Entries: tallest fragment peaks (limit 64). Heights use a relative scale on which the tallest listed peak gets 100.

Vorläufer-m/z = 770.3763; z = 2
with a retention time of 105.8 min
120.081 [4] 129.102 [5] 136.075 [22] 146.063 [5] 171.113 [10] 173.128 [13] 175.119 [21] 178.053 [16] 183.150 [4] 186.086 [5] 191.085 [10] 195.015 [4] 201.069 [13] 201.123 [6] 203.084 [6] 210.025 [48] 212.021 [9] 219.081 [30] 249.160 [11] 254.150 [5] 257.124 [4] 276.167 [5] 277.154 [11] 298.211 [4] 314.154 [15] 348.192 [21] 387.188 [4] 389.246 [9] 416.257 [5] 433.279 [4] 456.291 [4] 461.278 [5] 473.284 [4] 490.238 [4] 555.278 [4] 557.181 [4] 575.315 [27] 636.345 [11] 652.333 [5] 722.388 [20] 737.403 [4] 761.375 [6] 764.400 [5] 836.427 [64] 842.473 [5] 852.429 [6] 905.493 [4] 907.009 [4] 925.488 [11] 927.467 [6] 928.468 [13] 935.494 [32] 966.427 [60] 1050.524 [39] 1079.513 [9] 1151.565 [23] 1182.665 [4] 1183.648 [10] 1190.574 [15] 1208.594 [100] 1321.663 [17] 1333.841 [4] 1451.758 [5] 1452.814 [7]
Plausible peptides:
1. MSIGTDVNFGEITR	99%
Molecular formula: C65H106N18O23S | Precursor mass error: -1.2 ppm | Intensity explained: 53% | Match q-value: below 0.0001 | Neutral mass: 1538.738 Da | Residues whose order the peaks leave open: M1-S2, G10-I12
Fragment ions:
- 120.081: immonium F
- 171.113: int(IG)
- 173.128: int(SI-28)
- 175.119: y1
- 191.085: a2
- 201.069: b2-18
- 201.123: int(SI)
- 219.081: b2
- 276.167: y2
- 314.154: b3-18
- 387.188: int(IGTD)
- 490.238: b5
- 575.315: y5
- 652.333: y12-18^2
- 722.388: y6
- 761.375: p-18^2
- 836.427: y7
- 935.494: y8
- 1050.524: y9
- 1151.565: y10
- 1190.574: y11-18
- 1208.594: y11
Apparently also in the isolation window: MAANAPGDKPAGVSIYQYLANR [z=3] - b2 203.084, y4 473.284, y5 636.345, y6 764.400, y7 927.467, y13 1451.758

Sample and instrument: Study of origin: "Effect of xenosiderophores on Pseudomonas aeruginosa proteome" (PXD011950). The sample was taken from Pseudomonas aeruginosa PAO1. Sample details: strain: PAO1; material: cell lysate; medium: iron-starvation medium. Proteins were cut into peptides with trypsin. The measurements were made on Q Exactive.